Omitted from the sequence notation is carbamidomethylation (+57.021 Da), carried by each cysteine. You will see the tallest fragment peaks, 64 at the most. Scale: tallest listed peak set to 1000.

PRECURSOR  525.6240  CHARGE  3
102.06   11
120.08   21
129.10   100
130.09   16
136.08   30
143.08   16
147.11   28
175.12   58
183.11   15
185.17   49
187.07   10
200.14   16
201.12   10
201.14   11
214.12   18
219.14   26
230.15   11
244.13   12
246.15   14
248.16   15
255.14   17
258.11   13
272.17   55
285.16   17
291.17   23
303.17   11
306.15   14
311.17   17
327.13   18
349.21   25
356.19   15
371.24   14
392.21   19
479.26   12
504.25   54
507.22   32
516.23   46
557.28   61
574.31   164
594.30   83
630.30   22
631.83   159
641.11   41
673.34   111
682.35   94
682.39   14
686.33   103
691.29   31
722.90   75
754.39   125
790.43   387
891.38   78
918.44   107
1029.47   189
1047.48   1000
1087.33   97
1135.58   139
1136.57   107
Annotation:
| m/z | ion |
|---|---|
| 790.43 | y8 |
| 1135.58 | y11 |
| 673.34 | y13-NH3++ |
| 129.10 | y1-H2O |
| 185.17 | a2 |
| 147.11 | y1 |
| 291.17 | y3 |
| 392.21 | y4 |
| 130.09 | y1-NH3 |
Best hit: LVQVCGKPVTTTSGK (highly likely, 90%)
Molecular formula: C67H119N19O22S | Calculated monoisotopic mass: 1573.8498 Da | Precursor error: +0.2 ppm | Intensity explained: 21% | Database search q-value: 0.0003

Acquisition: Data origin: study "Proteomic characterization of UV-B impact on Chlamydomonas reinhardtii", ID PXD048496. Species sampled: Chlamydomonas reinhardtii. Experimental condition: material: cells, membrane-enriched pellet; treatment: control (UV-B blocked); time: 16 h; medium: High Salt Medium. Peptides were produced with trypsin as the protease. Acquisition instrument: Q Exactive HF.